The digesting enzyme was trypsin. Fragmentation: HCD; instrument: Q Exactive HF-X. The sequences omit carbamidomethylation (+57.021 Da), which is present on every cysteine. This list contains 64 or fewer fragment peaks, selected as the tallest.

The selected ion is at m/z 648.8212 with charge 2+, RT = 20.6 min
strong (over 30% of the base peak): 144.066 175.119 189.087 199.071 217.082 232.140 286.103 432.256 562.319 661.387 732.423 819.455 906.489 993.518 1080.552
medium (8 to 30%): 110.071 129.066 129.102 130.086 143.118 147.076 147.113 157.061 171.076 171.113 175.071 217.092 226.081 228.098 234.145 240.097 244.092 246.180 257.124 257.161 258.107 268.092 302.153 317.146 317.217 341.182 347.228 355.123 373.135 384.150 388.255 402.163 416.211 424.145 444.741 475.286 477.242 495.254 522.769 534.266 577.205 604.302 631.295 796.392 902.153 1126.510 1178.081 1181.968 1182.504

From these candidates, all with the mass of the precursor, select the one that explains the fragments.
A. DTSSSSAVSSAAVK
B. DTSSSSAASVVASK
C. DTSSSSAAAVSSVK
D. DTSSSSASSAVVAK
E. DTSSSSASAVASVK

A
Per candidate, the matched b and y ions number 13 for A, 9 for B, 9 for C, 9 for D and 9 for E.

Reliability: 90%
Marked peaks:
* 562.319 = y6
* 189.087 = a2
* 906.489 = y10
* 819.455 = y9
* 286.103 = b3-H2O
* 661.387 = y7
* 217.082 = b2
* 199.071 = b2-H2O
* 732.423 = y8
* 993.518 = y11
* 1080.552 = y12
* 147.113 = y1
* 129.102 = y1-H2O
* 373.135 = b4-H2O
* 175.071 = internal-SS
* 475.286 = y5
* 157.061 = internal-SS-H2O
* 246.180 = y2
* 317.217 = y3
* 388.255 = y4
* 444.741 = y10-H2O^2+
* 171.113 = internal-AV
* 147.076 = internal-SS-CO
* 130.086 = y1-NH3
* 317.146 = internal-SSAA
* 143.118 = internal-AV-CO